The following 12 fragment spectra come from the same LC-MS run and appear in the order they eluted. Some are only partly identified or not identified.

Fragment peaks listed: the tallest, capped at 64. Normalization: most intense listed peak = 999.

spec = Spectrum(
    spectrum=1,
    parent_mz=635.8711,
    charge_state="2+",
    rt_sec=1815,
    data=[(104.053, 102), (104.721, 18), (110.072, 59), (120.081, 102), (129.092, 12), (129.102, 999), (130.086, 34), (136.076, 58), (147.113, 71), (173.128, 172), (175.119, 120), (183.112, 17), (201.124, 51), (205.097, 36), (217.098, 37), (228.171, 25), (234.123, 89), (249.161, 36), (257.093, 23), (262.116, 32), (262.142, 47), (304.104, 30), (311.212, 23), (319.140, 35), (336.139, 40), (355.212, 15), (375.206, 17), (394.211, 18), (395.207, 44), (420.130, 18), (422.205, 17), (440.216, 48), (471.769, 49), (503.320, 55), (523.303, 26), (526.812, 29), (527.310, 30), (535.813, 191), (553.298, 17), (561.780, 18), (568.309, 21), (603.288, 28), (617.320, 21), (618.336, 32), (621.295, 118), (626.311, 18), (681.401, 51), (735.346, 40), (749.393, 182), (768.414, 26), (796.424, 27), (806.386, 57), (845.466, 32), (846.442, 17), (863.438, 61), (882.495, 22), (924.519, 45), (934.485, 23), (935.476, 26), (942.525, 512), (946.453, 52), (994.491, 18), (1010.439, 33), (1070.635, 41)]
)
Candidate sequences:
1) TVKPGGLDLKDK (99%)
Precursor mass error: -1.3 ppm | Order not shown by the fragments: T1-V2, G5-L7, L9-K10
Ions assigned:
y(1)-18: 129.102
y(1)-17: 130.086
y(1): 147.113
a(2): 173.128
b(2)-18: 183.112
b(2): 201.124
y(2): 262.142
b(3)-18: 311.212
int(PGGLD): 440.216
y(9)^2: 471.769
y(4): 503.320
y(10)-18^2: 526.812
y(10)-17^2: 527.310
y(10)^2: 535.813
int(PGGLDL): 553.298
y(5): 618.336
b(8): 768.414
y(8): 845.466
y(9)-18: 924.519
y(9): 942.525
y(10): 1070.635

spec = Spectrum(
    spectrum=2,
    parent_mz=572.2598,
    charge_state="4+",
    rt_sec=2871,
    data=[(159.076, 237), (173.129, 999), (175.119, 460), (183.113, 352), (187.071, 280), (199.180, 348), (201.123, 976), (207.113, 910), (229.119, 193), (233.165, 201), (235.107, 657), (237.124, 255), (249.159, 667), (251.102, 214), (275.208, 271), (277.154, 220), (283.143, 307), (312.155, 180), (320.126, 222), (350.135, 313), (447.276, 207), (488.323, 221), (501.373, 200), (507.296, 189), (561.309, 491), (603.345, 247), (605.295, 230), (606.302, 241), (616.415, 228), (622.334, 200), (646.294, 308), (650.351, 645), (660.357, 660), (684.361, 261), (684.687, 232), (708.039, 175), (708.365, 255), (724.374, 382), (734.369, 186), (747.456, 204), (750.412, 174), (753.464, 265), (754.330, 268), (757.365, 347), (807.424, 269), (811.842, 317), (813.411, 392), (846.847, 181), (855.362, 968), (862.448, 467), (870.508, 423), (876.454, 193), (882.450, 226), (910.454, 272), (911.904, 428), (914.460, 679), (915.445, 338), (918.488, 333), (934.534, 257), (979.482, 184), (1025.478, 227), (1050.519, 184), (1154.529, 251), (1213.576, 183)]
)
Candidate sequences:
1) ADYLLSDSEHEDWYNSGKR with an M+1 precursor (99%)
Order not shown by the fragments: A1-D2, S8-E9, N15-K18
Ions assigned:
a(2): 159.076
y(1): 175.119
b(2): 187.071
b(3): 350.135
y(5): 561.309
y(10)^2: 646.294
y(6): 724.374
y(12)^2: 754.330
y(13)^2: 811.842
y(14)-17^2: 846.847
y(14)^2: 855.362
y(7): 910.454
y(15)^2: 911.904
y(8): 1025.478
y(9): 1154.529

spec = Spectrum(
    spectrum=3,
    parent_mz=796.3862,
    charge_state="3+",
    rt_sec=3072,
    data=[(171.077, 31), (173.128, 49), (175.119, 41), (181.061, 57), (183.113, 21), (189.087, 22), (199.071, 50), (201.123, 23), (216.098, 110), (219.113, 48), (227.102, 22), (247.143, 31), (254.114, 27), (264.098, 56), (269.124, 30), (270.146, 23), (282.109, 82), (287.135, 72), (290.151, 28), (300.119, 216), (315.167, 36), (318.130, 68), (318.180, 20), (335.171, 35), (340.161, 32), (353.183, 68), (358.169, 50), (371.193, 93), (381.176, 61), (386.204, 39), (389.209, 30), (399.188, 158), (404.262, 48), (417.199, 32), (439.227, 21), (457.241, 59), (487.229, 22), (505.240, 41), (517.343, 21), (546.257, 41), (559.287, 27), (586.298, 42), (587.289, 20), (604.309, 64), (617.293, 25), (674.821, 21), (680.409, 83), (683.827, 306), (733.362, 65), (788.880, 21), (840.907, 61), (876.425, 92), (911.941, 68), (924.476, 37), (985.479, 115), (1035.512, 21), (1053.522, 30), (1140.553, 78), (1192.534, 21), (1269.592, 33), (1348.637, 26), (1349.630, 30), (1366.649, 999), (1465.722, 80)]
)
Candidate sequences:
1) ESTVFAASQVPESEEDYITKR with an M+1 precursor (99%)
Order not shown by the fragments: E1-T3, S8-Q9, E15-D16, T19-K20
Ions assigned:
int(TV-28): 173.128
y(1): 175.119
int(TV-18): 183.113
a(2): 189.087
b(2)-18: 199.071
int(TV): 201.123
int(SQ): 216.098
int(FA): 219.113
int(PE): 227.102
int(VF): 247.143
int(ASQ-18): 269.124
int(ASQ): 287.135
int(FAA): 290.151
b(3)-18: 300.119
int(SQV): 315.167
b(3): 318.130
int(VFA): 318.180
int(AASQ): 358.169
int(ASQV): 386.204
b(4)-18: 399.188
y(3): 404.262
b(4): 417.199
y(4): 517.343
b(5)-18: 546.257
b(6)-18: 617.293
y(11)-18^2: 674.821
y(5): 680.409
y(11)^2: 683.827
y(12)^2: 733.362
y(13)-17^2: 788.880
y(14)^2: 840.907
y(15)^2: 876.425
y(16)^2: 911.941
y(7): 924.476
y(17)^2: 985.479
y(8)-18: 1035.512
y(8): 1053.522
y(9): 1140.553
y(10): 1269.592
y(11)-18: 1348.637
y(11)-17: 1349.630
y(11): 1366.649
y(12): 1465.722

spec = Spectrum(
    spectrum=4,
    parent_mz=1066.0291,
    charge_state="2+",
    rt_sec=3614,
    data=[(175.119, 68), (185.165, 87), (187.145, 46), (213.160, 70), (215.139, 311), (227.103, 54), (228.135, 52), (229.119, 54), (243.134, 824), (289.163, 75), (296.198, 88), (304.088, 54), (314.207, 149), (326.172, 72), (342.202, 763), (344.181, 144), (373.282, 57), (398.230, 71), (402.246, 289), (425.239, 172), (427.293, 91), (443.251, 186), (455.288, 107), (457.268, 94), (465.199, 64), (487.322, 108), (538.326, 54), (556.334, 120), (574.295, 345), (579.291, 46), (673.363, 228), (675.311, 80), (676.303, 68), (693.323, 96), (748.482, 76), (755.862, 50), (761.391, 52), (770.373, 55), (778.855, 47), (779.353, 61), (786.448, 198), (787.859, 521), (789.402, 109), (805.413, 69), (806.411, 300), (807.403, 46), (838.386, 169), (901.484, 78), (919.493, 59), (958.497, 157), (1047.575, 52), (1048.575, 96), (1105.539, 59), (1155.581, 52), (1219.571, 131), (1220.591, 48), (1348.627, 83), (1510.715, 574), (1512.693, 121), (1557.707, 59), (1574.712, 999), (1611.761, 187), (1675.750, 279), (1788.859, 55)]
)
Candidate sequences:
1) LEVITPEENM(+15.99)GDIVGDLNR with an M+1 precursor (50%)
2) IEVITPEENM(+15.99)GDIVGDLNR with an M+1 precursor (50%)
Leucine and isoleucine cannot be told apart here.
Ions assigned under the best match:
y(1): 175.119
int(VI-28): 185.165
int(VI): 213.160
a(2): 215.139
int(PE): 227.103
int(LN): 228.135
int(EV): 229.119
b(2): 243.134
y(2): 289.163
a(3): 314.207
b(3): 342.202
y(3): 402.246
a(4): 427.293
int(EVIT): 443.251
b(4): 455.288
b(5)-18: 538.326
b(5): 556.334
y(5): 574.295
y(6): 673.363
y(14)-64^2: 755.862
y(14)-18^2: 778.855
y(14)-17^2: 779.353
y(7): 786.448
y(14)^2: 787.859
y(15)^2: 838.386
y(8): 901.484
y(9): 958.497
y(10): 1105.539
y(11)-64: 1155.581
y(11): 1219.571
y(12): 1348.627
y(14)-64: 1510.715
y(14): 1574.712
y(15)-64: 1611.761
y(15): 1675.750
y(16): 1788.859

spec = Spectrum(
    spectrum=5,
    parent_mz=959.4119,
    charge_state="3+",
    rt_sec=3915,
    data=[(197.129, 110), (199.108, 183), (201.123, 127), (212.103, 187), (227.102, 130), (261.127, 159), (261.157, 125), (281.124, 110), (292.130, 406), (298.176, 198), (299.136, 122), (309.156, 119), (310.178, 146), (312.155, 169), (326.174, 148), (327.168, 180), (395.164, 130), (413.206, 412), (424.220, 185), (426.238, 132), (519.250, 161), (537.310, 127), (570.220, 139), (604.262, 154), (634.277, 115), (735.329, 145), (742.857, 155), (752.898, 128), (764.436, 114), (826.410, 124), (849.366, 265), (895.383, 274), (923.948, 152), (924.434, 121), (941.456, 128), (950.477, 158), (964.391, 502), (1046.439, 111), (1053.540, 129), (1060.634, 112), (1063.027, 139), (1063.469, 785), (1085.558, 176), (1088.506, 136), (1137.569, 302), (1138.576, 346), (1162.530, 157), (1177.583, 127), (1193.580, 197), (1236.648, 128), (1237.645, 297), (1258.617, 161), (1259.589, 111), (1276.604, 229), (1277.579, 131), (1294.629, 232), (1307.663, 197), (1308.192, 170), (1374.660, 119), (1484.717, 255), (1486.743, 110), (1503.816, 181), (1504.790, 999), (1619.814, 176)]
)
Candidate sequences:
1) YQYDPEVYDYTYNVVDNTDNETR (90%)
Precursor mass error: +1.5 ppm | Order not shown by the fragments: Y1-Q2, Y3-D4, P5-V7, Y8-N13, N20-R23
Ions assigned:
b(2): 292.130
y(4): 519.250
b(4): 570.220
int(PEVYD): 604.262
y(5): 634.277
y(6): 735.329
y(7): 849.366
b(7): 895.383
y(8): 964.391
y(9)-17: 1046.439
y(9): 1063.469
y(10): 1162.530

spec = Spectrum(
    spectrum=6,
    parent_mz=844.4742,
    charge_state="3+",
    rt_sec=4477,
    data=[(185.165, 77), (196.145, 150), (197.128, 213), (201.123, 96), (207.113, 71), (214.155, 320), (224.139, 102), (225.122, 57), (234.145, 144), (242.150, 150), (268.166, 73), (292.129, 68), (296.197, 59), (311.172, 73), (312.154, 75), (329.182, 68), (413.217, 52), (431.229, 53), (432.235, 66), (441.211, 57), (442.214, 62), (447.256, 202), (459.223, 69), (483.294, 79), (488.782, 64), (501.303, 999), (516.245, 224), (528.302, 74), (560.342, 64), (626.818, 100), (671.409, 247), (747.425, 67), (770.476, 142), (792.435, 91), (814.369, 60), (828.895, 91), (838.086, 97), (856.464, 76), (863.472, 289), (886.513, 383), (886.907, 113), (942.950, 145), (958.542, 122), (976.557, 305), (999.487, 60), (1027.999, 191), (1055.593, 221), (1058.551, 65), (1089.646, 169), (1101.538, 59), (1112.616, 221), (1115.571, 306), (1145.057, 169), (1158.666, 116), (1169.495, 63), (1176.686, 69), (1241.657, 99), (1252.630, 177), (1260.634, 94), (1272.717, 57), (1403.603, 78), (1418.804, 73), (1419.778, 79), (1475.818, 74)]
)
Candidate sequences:
1) GISHIGNIALISLEGPGMVGIPGISK with an M+1 precursor (90%)
2) GISHIGNIALLSLEGPGMVGIPGISK with an M+1 precursor (5%)
Leucine and isoleucine cannot be told apart here.
Order not shown by the fragments: G1-I8, G17-M18, G20-I21, P22-I24, S25-K26
Ions assigned under the best match:
int(IS): 201.123
y(2): 234.145
y(5)-18^2: 242.150
int(GIP): 268.166
b(9)^2: 432.235
int(PGMVG): 442.214
y(5)-18: 483.294
b(10)^2: 488.782
y(5): 501.303
y(11)^2: 528.302
y(7): 671.409
y(8): 770.476
b(8): 792.435
b(9): 863.472
y(10): 958.542
b(10): 976.557
y(11): 1055.593
b(11): 1089.646
y(12): 1112.616
b(12)-18: 1158.666
b(12): 1176.686
y(13): 1241.657
b(13)-17: 1272.717
b(14): 1418.804
b(15): 1475.818

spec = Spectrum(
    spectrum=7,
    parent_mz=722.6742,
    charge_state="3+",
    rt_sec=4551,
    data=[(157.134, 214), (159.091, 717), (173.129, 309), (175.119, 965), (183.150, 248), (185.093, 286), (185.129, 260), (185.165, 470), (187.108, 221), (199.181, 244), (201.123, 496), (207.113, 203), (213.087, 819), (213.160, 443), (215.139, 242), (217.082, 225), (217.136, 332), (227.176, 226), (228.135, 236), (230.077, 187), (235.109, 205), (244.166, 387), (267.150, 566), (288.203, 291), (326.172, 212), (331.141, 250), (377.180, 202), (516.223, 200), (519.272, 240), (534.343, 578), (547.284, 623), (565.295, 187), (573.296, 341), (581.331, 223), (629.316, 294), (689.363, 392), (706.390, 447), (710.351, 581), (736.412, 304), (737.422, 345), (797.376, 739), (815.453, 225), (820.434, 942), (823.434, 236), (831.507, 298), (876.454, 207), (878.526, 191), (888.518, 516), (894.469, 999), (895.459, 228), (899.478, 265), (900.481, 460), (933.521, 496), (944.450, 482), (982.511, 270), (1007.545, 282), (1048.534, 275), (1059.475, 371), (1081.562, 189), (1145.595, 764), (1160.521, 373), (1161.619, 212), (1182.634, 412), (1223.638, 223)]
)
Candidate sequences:
1) NDQSYTYFPDINGDFVIR with an M+2 precursor (98%)
Order not shown by the fragments: N1-D2, Q3-F8, G13-D14, F15-V16
Ions assigned:
y(1): 175.119
b(2): 230.077
y(2): 288.203
int(PDI): 326.172
y(4): 534.343
y(10)^2: 573.296
y(6)-17: 689.363
y(6): 706.390
y(7): 820.434
y(8): 933.521
y(9): 1048.534
y(10): 1145.595

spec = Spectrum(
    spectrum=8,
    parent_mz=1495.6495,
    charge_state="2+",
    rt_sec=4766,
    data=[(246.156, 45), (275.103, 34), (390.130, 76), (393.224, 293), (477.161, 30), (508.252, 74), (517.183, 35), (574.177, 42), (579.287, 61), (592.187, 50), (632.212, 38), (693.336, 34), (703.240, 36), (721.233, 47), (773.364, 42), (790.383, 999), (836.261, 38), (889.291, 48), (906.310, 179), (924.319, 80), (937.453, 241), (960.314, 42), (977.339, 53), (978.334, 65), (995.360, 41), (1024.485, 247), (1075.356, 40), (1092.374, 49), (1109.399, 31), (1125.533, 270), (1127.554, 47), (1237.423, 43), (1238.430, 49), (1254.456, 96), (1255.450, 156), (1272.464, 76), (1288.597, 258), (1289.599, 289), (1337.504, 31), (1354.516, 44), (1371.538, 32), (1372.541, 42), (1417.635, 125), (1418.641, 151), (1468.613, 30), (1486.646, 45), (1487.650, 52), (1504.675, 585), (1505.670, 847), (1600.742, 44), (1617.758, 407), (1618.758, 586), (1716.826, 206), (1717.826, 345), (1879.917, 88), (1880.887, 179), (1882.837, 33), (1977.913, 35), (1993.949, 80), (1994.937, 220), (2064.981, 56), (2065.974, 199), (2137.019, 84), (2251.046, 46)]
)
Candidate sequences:
1) EYDSDENAANYVISEYTSFPNADFAR with an M+2 precursor (99%)
Order not shown by the fragments: E1-A8, A25-R26
Ions assigned:
y(2): 246.156
b(2)-18: 275.103
b(3)-18: 390.130
y(3): 393.224
b(4)-18: 477.161
y(4): 508.252
y(5): 579.287
b(5)-18: 592.187
y(6): 693.336
b(6)-18: 721.233
y(7)-17: 773.364
y(7): 790.383
b(7)-17: 836.261
b(8)-18: 906.310
b(8): 924.319
y(8): 937.453
b(9)-18: 977.339
b(9)-17: 978.334
b(9): 995.360
y(9): 1024.485
b(10)-17: 1092.374
b(10): 1109.399
y(10): 1125.533
b(11)-18: 1254.456
b(11)-17: 1255.450
b(11): 1272.464
y(11): 1288.597
y(11) iso1: 1289.599
b(12)-17: 1354.516
b(12): 1371.538
b(12) iso1: 1372.541
y(12): 1417.635
y(12) iso1: 1418.641
y(13)-18: 1486.646
y(13)-17: 1487.650
y(13): 1504.675
y(13) iso1: 1505.670
y(14)-17: 1600.742
y(14): 1617.758
y(14) iso1: 1618.758
y(15): 1716.826
y(15) iso1: 1717.826
y(17): 1993.949
y(17) iso1: 1994.937
y(18): 2064.981
y(18) iso1: 2065.974

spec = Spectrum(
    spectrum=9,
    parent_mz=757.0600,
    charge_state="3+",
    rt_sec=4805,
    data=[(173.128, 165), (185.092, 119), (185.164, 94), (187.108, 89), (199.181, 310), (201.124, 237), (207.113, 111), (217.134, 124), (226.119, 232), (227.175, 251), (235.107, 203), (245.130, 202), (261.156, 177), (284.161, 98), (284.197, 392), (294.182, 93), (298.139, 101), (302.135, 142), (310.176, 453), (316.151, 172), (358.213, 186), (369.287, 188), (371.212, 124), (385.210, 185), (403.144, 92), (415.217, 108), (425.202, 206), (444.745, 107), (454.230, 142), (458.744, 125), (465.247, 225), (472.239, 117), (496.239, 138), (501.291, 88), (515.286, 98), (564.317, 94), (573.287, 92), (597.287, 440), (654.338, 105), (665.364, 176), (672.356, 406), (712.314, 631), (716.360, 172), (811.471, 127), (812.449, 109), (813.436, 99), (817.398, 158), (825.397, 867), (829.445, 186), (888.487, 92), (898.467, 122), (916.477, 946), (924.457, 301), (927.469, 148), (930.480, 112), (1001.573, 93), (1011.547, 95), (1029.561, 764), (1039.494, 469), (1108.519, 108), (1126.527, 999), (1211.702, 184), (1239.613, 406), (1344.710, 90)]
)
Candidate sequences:
1) VTKDDLPFIISDVLDTADYK with an M+1 precursor (99%)
Order not shown by the fragments: V1-T2, K3-L6, Y19-K20
Ions assigned:
a(2): 173.128
int(II-28): 199.181
b(2): 201.124
int(PF-28): 217.134
int(II): 227.175
int(PF): 245.130
int(ISD-18): 298.139
int(SDV): 302.135
y(2): 310.176
int(ISD): 316.151
int(LPF): 358.213
b(7)^2: 385.210
int(DTAD): 403.144
int(ISDV): 415.217
y(3): 425.202
y(8)-17^2: 454.230
b(8)^2: 458.744
int(KDDL): 472.239
y(4): 496.239
b(9)^2: 515.286
y(5): 597.287
b(6)-18: 654.338
b(6): 672.356
y(6): 712.314
y(7): 825.397
a(8): 888.487
b(8)-18: 898.467
b(8): 916.477
y(8): 924.457
a(9): 1001.573
b(9)-18: 1011.547
b(9): 1029.561
y(9): 1039.494
y(10)-18: 1108.519
y(10): 1126.527
y(11): 1239.613
b(12): 1344.710

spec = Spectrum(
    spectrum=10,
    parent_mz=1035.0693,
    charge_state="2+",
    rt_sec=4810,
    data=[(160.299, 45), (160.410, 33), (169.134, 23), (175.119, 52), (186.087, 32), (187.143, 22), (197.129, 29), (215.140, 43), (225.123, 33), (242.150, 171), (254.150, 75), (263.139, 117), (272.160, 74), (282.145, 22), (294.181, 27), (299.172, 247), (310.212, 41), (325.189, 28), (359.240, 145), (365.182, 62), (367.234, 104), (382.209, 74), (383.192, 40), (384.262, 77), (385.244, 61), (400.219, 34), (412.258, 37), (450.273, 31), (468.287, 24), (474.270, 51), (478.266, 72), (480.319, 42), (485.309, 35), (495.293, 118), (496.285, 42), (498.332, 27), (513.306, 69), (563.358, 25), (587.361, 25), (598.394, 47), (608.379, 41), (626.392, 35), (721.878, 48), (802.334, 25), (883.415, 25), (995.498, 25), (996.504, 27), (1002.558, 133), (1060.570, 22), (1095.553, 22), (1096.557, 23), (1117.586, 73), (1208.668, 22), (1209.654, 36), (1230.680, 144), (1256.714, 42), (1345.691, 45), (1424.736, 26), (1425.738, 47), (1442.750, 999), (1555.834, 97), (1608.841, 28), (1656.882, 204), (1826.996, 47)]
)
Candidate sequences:
1) LQGITLPDLDNSTLLDALR with an M+1 precursor (99%)
Order not shown by the fragments: L1-Q2, N11-L15, A17-L18
Ions assigned:
y(1): 175.119
int(QG): 186.087
int(IT-28): 187.143
int(IT-18): 197.129
int(IT): 215.140
b(2)-17: 225.123
b(2): 242.150
int(GIT-18): 254.150
int(GIT): 272.160
b(3)-17: 282.145
b(3): 299.172
y(3): 359.240
a(4): 384.262
int(GITL): 385.244
int(QGIT): 400.219
b(4): 412.258
y(4): 474.270
a(5): 485.309
b(5)-18: 495.293
b(5): 513.306
a(6): 598.394
b(6)-18: 608.379
b(6): 626.392
y(13)^2: 721.878
y(9): 1002.558
y(10): 1117.586
y(11): 1230.680
y(12): 1345.691
y(13)-18: 1424.736
y(13)-17: 1425.738
y(13): 1442.750
y(14): 1555.834
y(15): 1656.882
y(17): 1826.996

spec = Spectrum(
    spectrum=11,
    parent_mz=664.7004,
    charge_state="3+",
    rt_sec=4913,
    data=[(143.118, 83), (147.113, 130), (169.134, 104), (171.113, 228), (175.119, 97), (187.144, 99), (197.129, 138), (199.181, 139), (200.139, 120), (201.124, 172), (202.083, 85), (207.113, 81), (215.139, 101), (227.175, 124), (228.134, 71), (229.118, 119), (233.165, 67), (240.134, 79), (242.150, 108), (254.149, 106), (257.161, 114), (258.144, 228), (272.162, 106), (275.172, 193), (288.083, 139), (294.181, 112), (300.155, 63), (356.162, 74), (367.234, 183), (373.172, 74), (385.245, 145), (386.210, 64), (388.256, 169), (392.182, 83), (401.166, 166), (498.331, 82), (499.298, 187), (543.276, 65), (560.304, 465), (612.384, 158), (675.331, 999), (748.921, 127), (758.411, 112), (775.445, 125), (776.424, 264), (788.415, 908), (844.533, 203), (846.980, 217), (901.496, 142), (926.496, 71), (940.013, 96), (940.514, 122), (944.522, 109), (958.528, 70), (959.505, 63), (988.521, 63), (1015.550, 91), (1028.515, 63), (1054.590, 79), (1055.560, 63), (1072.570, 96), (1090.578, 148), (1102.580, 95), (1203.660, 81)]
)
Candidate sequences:
1) IGLTLYDLSNIIDGDIQK with an M+1 precursor (98%)
Order not shown by the fragments: I1-G2, L3-T4, Y6-D7, G14-D15
Ions assigned:
a(2): 143.118
y(1): 147.113
b(2): 171.113
int(LT-28): 187.144
int(LT-18): 197.129
int(II-28): 199.181
int(NI-28): 200.139
int(LS): 201.124
int(SN): 202.083
int(LT): 215.139
int(II): 227.175
int(NI): 228.134
int(DL): 229.118
int(IQ): 242.150
int(GLT-18): 254.149
y(2)-18: 257.161
y(2)-17: 258.144
int(GLT): 272.162
y(2): 275.172
int(DGD): 288.083
b(4)-18: 367.234
b(4): 385.245
y(3): 388.256
int(LYD): 392.182
int(IDGD): 401.166
b(5): 498.331
y(5)-17: 543.276
y(5): 560.304
y(6): 675.331
b(7)-18: 758.411
b(7): 776.424
y(7): 788.415
y(8): 901.496
b(9)-18: 958.528
y(9): 1015.550
b(10)-18: 1072.570
b(10): 1090.578
y(10): 1102.580
b(11): 1203.660

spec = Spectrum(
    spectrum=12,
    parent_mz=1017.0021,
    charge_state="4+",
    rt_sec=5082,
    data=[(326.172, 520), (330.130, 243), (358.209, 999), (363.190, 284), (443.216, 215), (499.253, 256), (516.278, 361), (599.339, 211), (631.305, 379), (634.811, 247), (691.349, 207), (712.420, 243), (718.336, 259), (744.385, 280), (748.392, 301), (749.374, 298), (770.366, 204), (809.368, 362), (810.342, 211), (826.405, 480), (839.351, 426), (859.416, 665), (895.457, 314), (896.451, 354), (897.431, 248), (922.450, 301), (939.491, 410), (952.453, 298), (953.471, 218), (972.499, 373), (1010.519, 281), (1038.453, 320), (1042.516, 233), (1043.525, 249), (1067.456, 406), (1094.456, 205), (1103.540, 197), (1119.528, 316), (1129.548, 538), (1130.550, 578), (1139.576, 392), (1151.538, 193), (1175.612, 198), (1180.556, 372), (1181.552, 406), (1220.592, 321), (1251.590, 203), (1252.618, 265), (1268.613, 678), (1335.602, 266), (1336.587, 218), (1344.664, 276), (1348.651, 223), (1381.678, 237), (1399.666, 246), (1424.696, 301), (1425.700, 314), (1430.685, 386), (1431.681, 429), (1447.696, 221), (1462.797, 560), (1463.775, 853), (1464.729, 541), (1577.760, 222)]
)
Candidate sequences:
1) AVDNVNNVIAEEILGMSVFDQNLLDQTM(+15.99)IDLDGTPNK with an M+3 precursor (75%)
2) AVDNVNNVIAEEILGM(+15.99)SVFDQNLLDQTMIDLDGTPNK with an M+3 precursor (5%)
Too few site-determining ions to place the modification firmly.
Ions assigned under the best match:
int(AEE): 330.130
y(3): 358.209
int(IAEE): 443.216
b(5): 499.253
y(5): 516.278
y(6): 631.305
y(7): 744.385
b(8)-17: 809.368
b(8): 826.405
y(8): 859.416
b(9)-17: 922.450
b(9): 939.491
y(9): 972.499
b(10): 1010.519
y(10): 1119.528
b(11): 1139.576
y(21)-18^2: 1181.552
y(11): 1220.592
b(12)-17: 1251.590
b(12): 1268.613
y(12): 1348.651
b(13): 1381.678
y(13)-64: 1399.666

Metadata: The specimen is from Maribacter sp. MAR_2009_72. The study asks how particle-associated Maribacter strains degrade laminarin without a canonical polysaccharide utilization locus. Maribacter sp. MAR_2009_72 was grown on limiting casamino acids alone or with added laminarin, glucose or galactose, in triplicate cultures, and whole-cell proteomes were compared. Conditions of this sample: strain: MAR_2009_72 (DSM 29384); material: cells; medium: HaHa_100V with 0.3 g/L casamino acids; treatment: galactose; dose: 2 g/L; time: harvest at OD600 0.25. The proteins underwent trypsin digestion. Measured on Q Exactive HF (HCD).